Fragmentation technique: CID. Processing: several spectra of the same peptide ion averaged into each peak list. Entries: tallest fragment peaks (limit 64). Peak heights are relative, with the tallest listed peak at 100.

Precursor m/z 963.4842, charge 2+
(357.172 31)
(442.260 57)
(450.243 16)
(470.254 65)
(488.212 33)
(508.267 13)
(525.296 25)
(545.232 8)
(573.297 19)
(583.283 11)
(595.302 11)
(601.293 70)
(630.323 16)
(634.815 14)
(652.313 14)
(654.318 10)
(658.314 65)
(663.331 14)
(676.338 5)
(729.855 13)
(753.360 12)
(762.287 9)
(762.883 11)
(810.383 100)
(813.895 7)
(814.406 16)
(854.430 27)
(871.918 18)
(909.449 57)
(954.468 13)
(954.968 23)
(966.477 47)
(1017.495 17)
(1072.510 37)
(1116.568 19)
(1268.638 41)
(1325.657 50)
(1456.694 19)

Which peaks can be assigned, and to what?
mz,ion
595.302,y4
652.313,y5
753.360,y6
810.383,y7
909.449,y8
1072.510,y9
1268.638,y11
634.815,y11²⁺
1325.657,y12
663.331,y12²⁺
1456.694,y13
813.895,y15²⁺
357.172,b4
470.254,b5
601.293,b6
658.314,b7
854.430,b9
1017.495,b10
1116.568,b11
654.318,y12-H2O²⁺
583.283,b6-H2O
442.260,a5
573.297,a6
630.323,a7
954.468,precursor-H2O²⁺
954.968,precursor-NH3²⁺

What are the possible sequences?
1. ALDGLMGPVYVGTGC[+57.0215]LFR 99%

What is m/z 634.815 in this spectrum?
The peak at m/z 634.815 is y11²⁺: the last 11 residues (PVYVGTGCLFR), charge 2+.